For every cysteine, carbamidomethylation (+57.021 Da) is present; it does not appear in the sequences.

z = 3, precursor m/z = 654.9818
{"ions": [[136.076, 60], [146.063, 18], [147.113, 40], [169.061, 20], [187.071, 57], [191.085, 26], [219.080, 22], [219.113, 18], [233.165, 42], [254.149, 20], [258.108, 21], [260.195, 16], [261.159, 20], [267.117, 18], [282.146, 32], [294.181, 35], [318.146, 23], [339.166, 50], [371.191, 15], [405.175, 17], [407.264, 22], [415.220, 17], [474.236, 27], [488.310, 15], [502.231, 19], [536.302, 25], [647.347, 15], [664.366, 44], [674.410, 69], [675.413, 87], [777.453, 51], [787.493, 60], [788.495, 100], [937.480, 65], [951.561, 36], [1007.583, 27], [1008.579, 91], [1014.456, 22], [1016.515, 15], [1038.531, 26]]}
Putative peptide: MSSTFIGNSTCIQELFK (firm)
Mods: only the fixed ones; Molecular formula: C85H135N21O28S2; Error: +0.5 ppm; Explained intensity: 26%; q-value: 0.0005; Protein: Tubulin beta chain (PSYICH_LOCUS1934, A0A9P0G891); Protein positions: 363-379
Fragment annotation: 937.480 -> y7, 777.453 -> y6, 664.366 -> y5, 147.113 -> y1, 294.181 -> y2, 191.085 -> a2, 1038.531 -> y8, 536.302 -> y4, 407.264 -> y3, 219.080 -> b2, 371.191 -> internal IQE
Likely also present: EGLGYISVDLLK (2+, m/z 653.87): 187.071 -> b2, 260.195 -> y2, 488.310 -> y4, 674.410 -> y6, 787.493 -> y7, 1007.583 -> y9

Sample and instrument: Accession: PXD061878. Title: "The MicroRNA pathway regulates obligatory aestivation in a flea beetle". Organism(s): Psylliodes chrysocephalus. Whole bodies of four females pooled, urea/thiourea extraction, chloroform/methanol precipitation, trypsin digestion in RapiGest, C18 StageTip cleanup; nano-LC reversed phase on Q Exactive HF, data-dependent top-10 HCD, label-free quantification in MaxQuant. The sample: material: whole body, adult females (pool of 4). enzyme=trypsin. Fragmentation mode: HCD.